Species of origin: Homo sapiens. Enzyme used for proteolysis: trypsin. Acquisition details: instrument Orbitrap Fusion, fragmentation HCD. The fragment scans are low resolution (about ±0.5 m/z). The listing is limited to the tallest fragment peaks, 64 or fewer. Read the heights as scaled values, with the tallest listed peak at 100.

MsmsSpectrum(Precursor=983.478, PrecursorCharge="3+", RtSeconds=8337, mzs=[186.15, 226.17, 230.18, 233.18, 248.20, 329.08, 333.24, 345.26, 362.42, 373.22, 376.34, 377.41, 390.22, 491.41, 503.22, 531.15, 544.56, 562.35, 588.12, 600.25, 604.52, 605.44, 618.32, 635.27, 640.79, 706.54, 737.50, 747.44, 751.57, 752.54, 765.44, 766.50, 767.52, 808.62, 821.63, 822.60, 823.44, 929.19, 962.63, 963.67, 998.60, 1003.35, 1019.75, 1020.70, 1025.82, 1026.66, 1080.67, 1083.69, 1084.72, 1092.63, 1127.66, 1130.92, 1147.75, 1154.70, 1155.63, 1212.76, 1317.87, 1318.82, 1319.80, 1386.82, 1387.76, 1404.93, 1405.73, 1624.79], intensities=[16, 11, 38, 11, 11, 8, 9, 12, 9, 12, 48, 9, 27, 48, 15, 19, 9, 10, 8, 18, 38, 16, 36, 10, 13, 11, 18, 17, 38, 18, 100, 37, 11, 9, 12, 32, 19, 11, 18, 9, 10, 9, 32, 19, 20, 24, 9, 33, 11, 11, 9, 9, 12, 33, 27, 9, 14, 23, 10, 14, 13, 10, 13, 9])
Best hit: [+229.1629]-DWSFPYEYSYGLQGGM[+15.9949]AFLDK[+229.1629]
Confidence: confident
Competing matches: nothing close
PTMs: a TMT 6/10/11-plex tag on the N-terminus, oxidation on M16 and a TMT 6/10/11-plex tag on K21; Molecular formula: C133[13C]8H196N26[15N]2O39S; Calculated monoisotopic mass: 2947.4144 Da; Matched intensity: 53%; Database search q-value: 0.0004; Source protein: Atlastin-3 (ATL3, Q6DD88); Species: Homo sapiens
Fragment assignments: 765.44: b4, 491.41: y2, 376.34: y1, 751.57: y4, 604.52: y3, 766.50: b4 isotope, 618.32: b3, 1154.70: b7, 1083.69: y8, 822.60: y5, 1155.63: b7 isotope, 1026.66: y7, 823.44: y5 isotope, 752.54: y4 isotope, 737.50: a4, 747.44: b4-H2O, 605.44: y3 isotope, 345.26: b1, 1092.63: y17++, 1084.72: y8 isotope, 1624.79: b11, 377.41: y1 isotope